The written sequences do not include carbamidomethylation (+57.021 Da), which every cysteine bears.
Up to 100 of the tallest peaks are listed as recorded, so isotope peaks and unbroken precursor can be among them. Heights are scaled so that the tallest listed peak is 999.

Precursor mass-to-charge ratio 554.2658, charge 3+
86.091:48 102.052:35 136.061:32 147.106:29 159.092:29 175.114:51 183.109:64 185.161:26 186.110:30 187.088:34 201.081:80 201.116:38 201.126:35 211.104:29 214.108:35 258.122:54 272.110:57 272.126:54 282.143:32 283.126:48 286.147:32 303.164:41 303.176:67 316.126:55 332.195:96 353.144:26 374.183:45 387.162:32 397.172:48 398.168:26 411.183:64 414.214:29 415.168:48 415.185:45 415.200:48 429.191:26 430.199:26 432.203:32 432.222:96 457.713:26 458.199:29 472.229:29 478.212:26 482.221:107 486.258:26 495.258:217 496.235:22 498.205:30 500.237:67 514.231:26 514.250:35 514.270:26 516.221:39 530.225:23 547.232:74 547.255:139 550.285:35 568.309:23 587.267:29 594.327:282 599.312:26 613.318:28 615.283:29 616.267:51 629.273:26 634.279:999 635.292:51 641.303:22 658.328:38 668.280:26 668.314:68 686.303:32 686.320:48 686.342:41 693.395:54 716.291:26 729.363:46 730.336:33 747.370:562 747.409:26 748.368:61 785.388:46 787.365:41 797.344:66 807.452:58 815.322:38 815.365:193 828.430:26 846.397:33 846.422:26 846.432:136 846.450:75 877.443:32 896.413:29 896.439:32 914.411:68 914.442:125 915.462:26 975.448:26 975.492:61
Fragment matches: y2 +QR 303.176, y3 +E 432.222, y4 +D 547.255, y5 +S 634.279, y6 +L 747.370, y6²⁺ 374.183, y7 +V 846.432, y8 +E 975.492, b4 429.191, b5 +A 500.237, b6 +W 686.320, b7 +E 815.365, b8 +V 914.411, y2-NH3 286.147, y3-H2O 414.214, y3-NH3 415.200, y4-NH3 530.225, y5-H2O 616.267, y6-H2O 729.363, y6-NH3 730.336, y7-H2O 828.430, b2-H2O 211.104, b3-H2O 282.143, b4-H2O 411.183, b5-H2O 482.221, b6-H2O 668.314, b7-H2O 797.344, b8-H2O 896.413, a2 201.126, a7 787.365, AEA internal 272.126, Imm-W 159.092, y6 isotope 748.368
First choice: EVAEAWEVLSDEQR
Reliability: 99%
Error: +0.9 ppm | Matched intensity: 53% | Cleavages seen: 9 of 13 | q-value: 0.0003 | Taxon: Escherichia coli | Measured neutral mass: 1659.776 Da | Order taken from the database: E1-E4, Q13-R14

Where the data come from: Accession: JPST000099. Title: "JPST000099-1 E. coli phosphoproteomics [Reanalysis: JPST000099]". This one is from Escherichia coli. The sample: extract: phosphopeptide enrichment. The enzyme used for digestion was trypsin. MS instrument: TripleTOF 5600.